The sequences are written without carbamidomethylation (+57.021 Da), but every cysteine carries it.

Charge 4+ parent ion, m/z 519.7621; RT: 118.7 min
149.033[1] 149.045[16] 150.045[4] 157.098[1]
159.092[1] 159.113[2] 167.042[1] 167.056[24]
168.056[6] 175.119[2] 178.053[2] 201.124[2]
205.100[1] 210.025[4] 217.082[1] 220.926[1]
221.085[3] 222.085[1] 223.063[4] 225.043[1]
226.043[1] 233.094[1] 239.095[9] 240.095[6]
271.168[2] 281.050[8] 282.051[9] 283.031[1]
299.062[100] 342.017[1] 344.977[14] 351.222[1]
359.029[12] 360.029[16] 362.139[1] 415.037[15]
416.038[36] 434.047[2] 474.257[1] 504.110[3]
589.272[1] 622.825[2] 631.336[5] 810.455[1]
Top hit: TMEINPENSIMDELRKR [high]
Mods: none | Formula: C85H146N26O30S2 | Theoretical neutral mass: 2075.0140 Da | Error: +2.6 ppm | Cleavages seen: 7 of 16 | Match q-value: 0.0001
Fragment ions:
149.033[1][unassigned] 149.045[16][unassigned] 150.045[4][unassigned] 157.098[1][unassigned]
159.092[1][unassigned] 159.113[2][unassigned] 167.042[1][unassigned] 167.056[24][unassigned]
168.056[6][unassigned] 175.119[2][y1] 178.053[2][unassigned] 201.124[2][unassigned]
205.100[1][a2] 210.025[4][unassigned] 217.082[1][unassigned] 220.926[1][unassigned]
221.085[3][unassigned] 222.085[1][unassigned] 223.063[4][unassigned] 225.043[1][unassigned]
226.043[1][unassigned] 233.094[1][b2] 239.095[9][unassigned] 240.095[6][unassigned]
271.168[2][unassigned] 281.050[8][unassigned] 282.051[9][unassigned] 283.031[1][unassigned]
299.062[100][unassigned] 342.017[1][unassigned] 344.977[14][unassigned] 351.222[1][y5++]
359.029[12][unassigned] 360.029[16][unassigned] 362.139[1][b3] 415.037[15][unassigned]
416.038[36][unassigned] 434.047[2][unassigned] 474.257[1][y7++] 504.110[3][unassigned]
589.272[1][b5] 622.825[2][y10-NH3++] 631.336[5][y10++] 810.455[1][unassigned]

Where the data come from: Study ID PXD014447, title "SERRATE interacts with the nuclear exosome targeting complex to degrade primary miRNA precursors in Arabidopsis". The sample originates from Arabidopsis thaliana. The protease here was trypsin. Spectra from Q Exactive.